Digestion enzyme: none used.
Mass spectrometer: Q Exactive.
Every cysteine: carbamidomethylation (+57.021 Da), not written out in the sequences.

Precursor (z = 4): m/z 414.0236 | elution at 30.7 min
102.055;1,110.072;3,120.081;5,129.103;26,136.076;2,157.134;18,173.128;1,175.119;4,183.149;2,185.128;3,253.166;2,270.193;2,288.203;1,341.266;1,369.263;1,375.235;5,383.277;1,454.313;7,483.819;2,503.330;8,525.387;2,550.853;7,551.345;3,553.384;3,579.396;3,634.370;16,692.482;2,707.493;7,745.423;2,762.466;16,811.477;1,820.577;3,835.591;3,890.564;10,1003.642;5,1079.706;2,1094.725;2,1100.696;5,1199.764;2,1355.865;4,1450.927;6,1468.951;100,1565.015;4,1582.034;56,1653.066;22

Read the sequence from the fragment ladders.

With a charge of 4+, the precursor at m/z 414.0236 amounts to 1652.065 Da as a neutral molecule.

y series, C-terminal residue first, counted from water plus a proton (19.018):
y1 175.119: +156.101 = R
y2 288.203: +113.084 = L/I
y3 375.235: +87.032 = S
y4 503.330: +128.095 = K
y5 634.370: +131.040 = M
y6 762.466: +128.096 = K
y7 890.564: +128.098 = K
y8 1003.642: +113.078 = L/I
y9 1100.696: +97.054 = P
y10 1199.764: +99.068 = V
y11 1355.865: +156.101 = R
y12 1468.951: +113.086 = L/I
y13 1582.034: +113.083 = L/I
Remaining mass between the last y ion and MH+: 71.04 = A

The b ladder begins at 1.007 (a proton) and is read from the N-terminus:
b2 185.128: +184.121 = a gap that fits A + L/I (order open)
b4 454.313: +269.185 = a gap that fits L/I + R (order open)
b5 553.384: +99.071 = V

Spectrum assigned to ALIRVPLKKMKSIR (calc. 1652.065 Da). Note that the steps do not separate L from I.

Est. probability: 99%
Ions assigned: 1468.951: y12+ | 1582.034: y13+ | 1653.066: parent+ | 157.134: a2+ | 634.370: y5+ | 762.466: y6+ | 890.564: y7+ | 503.330: y4+ | 550.853: y9++ | 454.313: b4+ | 1450.927: y12-H2O+ | 375.235: y3+ | 1100.696: y9+ | 1003.642: y8+ | 1355.865: y11+ | 1565.015: y13-NH3+ | 175.119: y1+ | 185.128: b2+ | 553.384: b5+ | 525.387: a5+ | 270.193: y2-H2O+ | 1199.764: y10+ | 369.263: internal-IRV | 288.203: y2+ | 383.277: internal-LIR